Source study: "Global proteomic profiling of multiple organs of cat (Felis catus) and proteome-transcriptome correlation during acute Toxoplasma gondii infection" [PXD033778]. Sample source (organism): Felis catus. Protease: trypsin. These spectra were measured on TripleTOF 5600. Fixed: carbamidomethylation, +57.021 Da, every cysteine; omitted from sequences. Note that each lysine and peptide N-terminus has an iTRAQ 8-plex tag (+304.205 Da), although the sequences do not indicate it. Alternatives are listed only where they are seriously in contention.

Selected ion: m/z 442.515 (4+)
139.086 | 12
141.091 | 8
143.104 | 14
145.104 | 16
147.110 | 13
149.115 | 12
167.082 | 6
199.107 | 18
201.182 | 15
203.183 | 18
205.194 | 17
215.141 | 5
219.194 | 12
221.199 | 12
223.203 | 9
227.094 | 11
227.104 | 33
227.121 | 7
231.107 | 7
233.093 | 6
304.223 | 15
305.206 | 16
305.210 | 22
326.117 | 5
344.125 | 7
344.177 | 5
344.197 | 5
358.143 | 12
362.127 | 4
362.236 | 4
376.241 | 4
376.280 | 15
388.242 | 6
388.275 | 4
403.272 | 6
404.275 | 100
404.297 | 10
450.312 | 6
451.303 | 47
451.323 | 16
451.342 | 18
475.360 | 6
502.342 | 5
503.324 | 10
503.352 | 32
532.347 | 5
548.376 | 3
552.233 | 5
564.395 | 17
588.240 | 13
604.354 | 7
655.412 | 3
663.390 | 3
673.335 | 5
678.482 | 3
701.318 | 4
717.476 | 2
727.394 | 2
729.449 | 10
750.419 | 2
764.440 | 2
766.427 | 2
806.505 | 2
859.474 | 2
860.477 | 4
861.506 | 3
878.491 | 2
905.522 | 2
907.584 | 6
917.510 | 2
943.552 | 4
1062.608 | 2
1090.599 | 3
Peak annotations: 358.14 int(PEM) | 376.28 a1+ | 404.28 b1+ | 451.32 y1+ | 475.36 a2+ | 503.35 b2+ | 564.40 y2+ | 588.24 int(PEMTE) | 701.32 int(PEMTEL) | 729.45 b4+ | 860.48 b5+ | 907.58 y5+ | 1090.60 b7+
ID: VVPEMTELLK [99%]
Formula: C66[13C]14H139N17[15N]2O22S
Explained intensity: 32%
Cleavages seen: 7 of 9
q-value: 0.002
Source protein: Electron transfer flavoprotein subunit alpha, mitochondrial (ETFA, A0ABI7Y222)
Precursor neutral mass: 1766.031 Da